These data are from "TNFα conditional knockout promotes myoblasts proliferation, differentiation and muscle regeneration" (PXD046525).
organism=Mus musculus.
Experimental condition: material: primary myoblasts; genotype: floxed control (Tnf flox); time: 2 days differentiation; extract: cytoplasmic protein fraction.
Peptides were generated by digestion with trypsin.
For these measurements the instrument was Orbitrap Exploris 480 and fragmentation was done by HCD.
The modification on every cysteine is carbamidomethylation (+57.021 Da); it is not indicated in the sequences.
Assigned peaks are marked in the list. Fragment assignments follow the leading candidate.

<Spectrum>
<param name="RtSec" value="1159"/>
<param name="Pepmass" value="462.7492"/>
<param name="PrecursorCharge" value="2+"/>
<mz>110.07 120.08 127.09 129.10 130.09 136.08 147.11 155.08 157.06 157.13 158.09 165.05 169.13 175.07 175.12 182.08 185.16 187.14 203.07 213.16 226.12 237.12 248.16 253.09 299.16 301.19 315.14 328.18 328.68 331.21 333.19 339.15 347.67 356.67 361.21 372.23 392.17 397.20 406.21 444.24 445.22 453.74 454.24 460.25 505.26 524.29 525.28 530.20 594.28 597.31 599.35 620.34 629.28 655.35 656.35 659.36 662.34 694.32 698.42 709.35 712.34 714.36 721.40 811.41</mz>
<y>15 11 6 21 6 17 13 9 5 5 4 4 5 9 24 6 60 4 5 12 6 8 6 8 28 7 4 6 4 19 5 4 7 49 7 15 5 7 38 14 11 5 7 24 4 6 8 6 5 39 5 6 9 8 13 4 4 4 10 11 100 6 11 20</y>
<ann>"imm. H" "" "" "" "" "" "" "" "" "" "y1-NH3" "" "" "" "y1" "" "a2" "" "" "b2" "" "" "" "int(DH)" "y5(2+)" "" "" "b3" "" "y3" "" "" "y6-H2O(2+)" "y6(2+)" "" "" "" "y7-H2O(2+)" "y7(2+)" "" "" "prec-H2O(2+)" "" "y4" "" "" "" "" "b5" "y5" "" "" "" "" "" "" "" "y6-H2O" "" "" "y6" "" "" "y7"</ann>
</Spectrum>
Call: LVDHEGVR
Probability correct: 99%
Modified residues: none
Formula: C39H65N13O13
Precursor error: +1.5 ppm
Matched intensity: 58%
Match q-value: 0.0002
Protein's organism: Mus musculus